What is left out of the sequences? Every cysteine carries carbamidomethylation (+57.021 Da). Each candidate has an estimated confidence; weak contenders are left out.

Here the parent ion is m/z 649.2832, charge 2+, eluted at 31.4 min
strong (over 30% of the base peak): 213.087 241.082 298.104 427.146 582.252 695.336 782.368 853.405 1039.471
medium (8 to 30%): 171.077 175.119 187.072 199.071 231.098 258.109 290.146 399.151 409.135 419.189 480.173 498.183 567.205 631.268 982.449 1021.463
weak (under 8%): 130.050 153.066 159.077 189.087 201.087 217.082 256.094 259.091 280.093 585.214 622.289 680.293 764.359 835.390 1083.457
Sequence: [Acetyl]-SEGEASLYEDR
Certainty: 99%
Mods: acetylation on the N-terminus | Explained intensity: 79% | Cleavages seen: 10 of 10 | Protein match: Outer dynein arm-docking complex subunit 4 (ODAD4, Q96NG3) | Residues: 507-517 | Order taken from the database: none
Ions assigned:
175.119,y1 +R
290.146,y2 +D
419.189,y3 +E
582.252,y4 +Y
695.336,y5 +L
782.368,y6 +S
853.405,y7 +A
982.449,y8 +E
1039.471,y9 +G
130.050,b1 +[Acetyl]-S
259.091,b2 +E
764.359,y6-H2O
835.390,y7-H2O
1021.463,y9-H2O
241.082,b2-H2O
298.104,b3-H2O
427.146,b4-H2O
498.183,b5-H2O
585.214,b6-H2O
231.098,a2
159.077,internal AS
187.072,internal EG
201.087,internal EA
258.109,internal GEA

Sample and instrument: Biological source: Homo sapiens. The protease here was trypsin. Fragmentation mode: HCD.